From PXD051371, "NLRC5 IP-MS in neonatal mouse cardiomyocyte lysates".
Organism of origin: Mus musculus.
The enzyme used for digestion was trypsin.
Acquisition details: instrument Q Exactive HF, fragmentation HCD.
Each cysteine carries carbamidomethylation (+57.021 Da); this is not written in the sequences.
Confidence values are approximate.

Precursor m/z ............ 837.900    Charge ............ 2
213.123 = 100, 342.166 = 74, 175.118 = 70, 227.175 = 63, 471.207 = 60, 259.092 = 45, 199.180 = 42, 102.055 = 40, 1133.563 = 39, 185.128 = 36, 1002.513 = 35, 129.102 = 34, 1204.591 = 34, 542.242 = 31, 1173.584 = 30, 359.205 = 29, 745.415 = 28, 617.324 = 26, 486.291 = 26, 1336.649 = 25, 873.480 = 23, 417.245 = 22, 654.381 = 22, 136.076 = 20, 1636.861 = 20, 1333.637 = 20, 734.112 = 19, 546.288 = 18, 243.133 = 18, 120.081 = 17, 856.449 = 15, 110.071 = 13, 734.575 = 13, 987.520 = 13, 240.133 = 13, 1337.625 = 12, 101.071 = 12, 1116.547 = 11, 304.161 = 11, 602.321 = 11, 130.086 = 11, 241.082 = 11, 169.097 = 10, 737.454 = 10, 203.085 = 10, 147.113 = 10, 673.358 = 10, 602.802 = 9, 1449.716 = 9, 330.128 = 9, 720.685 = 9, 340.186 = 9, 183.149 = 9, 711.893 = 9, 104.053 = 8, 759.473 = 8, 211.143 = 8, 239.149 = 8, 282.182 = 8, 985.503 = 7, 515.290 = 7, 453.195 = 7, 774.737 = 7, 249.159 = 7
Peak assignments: 175.118 y1 +R, 304.161 y2 +E, 417.245 y3 +L, 546.288 y4 +E, 617.324 y5 +A, 745.415 y6 +K, 873.480 y7 +Q, 1002.513 y8 +E, 1133.563 y9 +M, 1204.591 y10 +A, 602.802 y10 2+, 1333.637 y11 +E, 213.123 b2 +[Formyl]-AL, 342.166 b3 +E, 471.207 b4 +E, 542.242 b5 +A, 856.449 y7-NH3, 985.503 y8-NH3, 453.195 b4-H2O, 185.128 a2, 203.085 int. AM, 241.082 int. EE-H2O, 243.133 int. LE, 259.092 int. EE, 330.128 int. EEA, 101.071 Imm-Q, 102.055 Imm-E, 104.053 Imm-M
ID: [Formyl]-ALEEAMEQKAELER
Posterior probability: 90%
Molecular formula: C69H115N19O27S | Calculated monoisotopic mass: 1673.7931 Da | Protein match: Myosin-9 (Myh9, Q8VDD5) | Location: 1484-1497 | Organism: Mus musculus | Neutral mass: 1673.785 Da | Stretches of unproven order: A1-L2